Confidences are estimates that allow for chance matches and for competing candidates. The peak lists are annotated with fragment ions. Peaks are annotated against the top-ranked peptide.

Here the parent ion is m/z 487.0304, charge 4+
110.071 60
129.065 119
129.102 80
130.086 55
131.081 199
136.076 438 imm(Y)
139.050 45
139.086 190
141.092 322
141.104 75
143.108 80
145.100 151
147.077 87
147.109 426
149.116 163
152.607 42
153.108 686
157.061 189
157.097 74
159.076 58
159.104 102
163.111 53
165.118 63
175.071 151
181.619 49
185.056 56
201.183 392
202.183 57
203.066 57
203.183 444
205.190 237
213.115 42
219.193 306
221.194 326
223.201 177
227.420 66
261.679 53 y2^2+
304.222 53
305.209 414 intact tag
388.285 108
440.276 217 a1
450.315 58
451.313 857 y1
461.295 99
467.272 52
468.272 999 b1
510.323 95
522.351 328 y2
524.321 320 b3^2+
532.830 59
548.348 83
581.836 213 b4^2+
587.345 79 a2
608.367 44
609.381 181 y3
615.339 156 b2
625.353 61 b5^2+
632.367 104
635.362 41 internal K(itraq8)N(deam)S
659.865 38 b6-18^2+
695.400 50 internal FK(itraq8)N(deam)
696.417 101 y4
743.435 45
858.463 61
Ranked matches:
1) (itraq8)-YFK(itraq8)N(deam)SSSAK(itraq8) (near certain, 98%)
Modified residues: an iTRAQ 8-plex tag on the N-terminus, an iTRAQ 8-plex tag on K3, deamidation on N4 and an iTRAQ 8-plex tag on K9
Theoretical neutral mass: 1944.1085 Da
Precursor mass error: -8.2 ppm
Matched intensity: 41%
Bonds covered: 8 of 8
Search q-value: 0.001
Measured neutral mass: 1944.092 Da
Residues the ladder does not order: none

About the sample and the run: Species sampled: Capra hircus. Conditions of this sample: strain: Anhui white goat; material: ovary; itraq mix: prepubertal and pubertal ovaries. Proteolytic enzyme: trypsin. Instrument | Q Exactive HF.